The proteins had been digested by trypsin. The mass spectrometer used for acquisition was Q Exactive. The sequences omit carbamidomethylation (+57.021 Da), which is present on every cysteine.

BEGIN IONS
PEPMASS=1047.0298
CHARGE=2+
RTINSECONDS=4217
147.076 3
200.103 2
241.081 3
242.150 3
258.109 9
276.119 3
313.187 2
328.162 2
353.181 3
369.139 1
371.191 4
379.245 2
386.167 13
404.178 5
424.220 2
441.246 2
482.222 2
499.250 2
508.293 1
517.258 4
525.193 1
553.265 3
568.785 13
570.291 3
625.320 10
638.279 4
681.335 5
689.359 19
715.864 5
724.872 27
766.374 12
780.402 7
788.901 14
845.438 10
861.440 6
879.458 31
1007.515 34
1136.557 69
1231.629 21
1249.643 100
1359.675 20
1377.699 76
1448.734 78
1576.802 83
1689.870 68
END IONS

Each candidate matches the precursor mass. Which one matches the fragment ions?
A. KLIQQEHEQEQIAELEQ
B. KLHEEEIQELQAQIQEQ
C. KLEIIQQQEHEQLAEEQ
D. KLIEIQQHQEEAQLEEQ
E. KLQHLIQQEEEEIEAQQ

(B)
Matched b and y ions per candidate: 2 for A, 21 for B, 2 for C, 2 for D and 1 for E.

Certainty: 99%
Marked peaks: 147.08 = y1, 276.12 = y2, 404.18 = y3, 517.26 = y4, 379.25 = b3, 508.29 = b4, 766.37 = b6, 879.46 = b7, 1007.52 = b8, 1136.56 = b9, 568.79 = b9(2+), 1249.64 = b10, 625.32 = b10(2+), 1377.70 = b11, 689.36 = b11(2+), 1448.73 = b12, 724.87 = b12(2+), 1576.80 = b13, 788.90 = b13(2+), 1689.87 = b14, 845.44 = b14(2+), 258.11 = y2-H2O, 386.17 = y3-H2O, 499.25 = y4-H2O, 861.44 = b7-H2O, 1231.63 = b10-H2O, 1359.68 = b11-H2O, 715.86 = b12-H2O(2+), 200.10 = QA internal, 242.15 = IQ internal, 313.19 = LQA internal, 328.16 = QAQ internal, 353.18 = EIQ-H2O internal, 371.19 = EIQ internal, 441.25 = LQAQ internal, 525.19 = HEEE internal